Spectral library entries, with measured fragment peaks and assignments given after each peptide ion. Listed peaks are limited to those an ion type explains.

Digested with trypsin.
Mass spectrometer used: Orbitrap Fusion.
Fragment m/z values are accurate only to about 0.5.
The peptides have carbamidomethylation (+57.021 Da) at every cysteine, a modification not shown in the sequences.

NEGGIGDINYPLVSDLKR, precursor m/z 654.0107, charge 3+
136.1 (int. 526) imm(Y)
175.1 (int. 204) y1
216.1 (int. 390) a2
226.1 (int. 232) b2-H2O
244.1 (int. 448) b2
358.1 (int. 204) b4
416.3 (int. 128) y3
464.3 (int. 358) y8(2+)
601.3 (int. 120) y5-NH3
603.3 (int. 128) y10(2+)
618.4 (int. 272) y5
643.2 (int. 153) b7
717.4 (int. 255) y6
738.3 (int. 120) b8-H2O
745.4 (int. 410) y13(2+)
830.4 (int. 286) y7 or y15(2+)
859.4 (int. 399) y16(2+)
927.5 (int. 999) y8
1090.5 (int. 169) y9
1204.6 (int. 159) y10
Estimated confidence: near certain, 99%

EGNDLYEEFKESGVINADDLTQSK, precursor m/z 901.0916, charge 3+
129.1 (int. 165) y1-H2O
136.0 (int. 176) imm(Y)
159.1 (int. 202) a2
283.1 (int. 222) b3-H2O
398.1 (int. 767) b4-H2O
416.1 (int. 267) b4
463.2 (int. 251) y4
613.3 (int. 171) b10(2+)
691.4 (int. 200) y6
749.8 (int. 164) b13(2+)
802.8 (int. 255) y15(2+)
806.3 (int. 486) y7
876.4 (int. 257) y16(2+)
877.4 (int. 592) y8
878.3 (int. 409) y8 iso1
895.3 (int. 454) p-H2O(3+)
932.3 (int. 270) b8-H2O
940.9 (int. 165) y17(2+)
991.4 (int. 999) y9
992.4 (int. 540) y9 iso1
1005.4 (int. 203) y18(2+)
1086.9 (int. 300) y19(2+)
1104.5 (int. 474) y10
1105.5 (int. 327) y10 iso1
Estimated confidence: near certain, 99%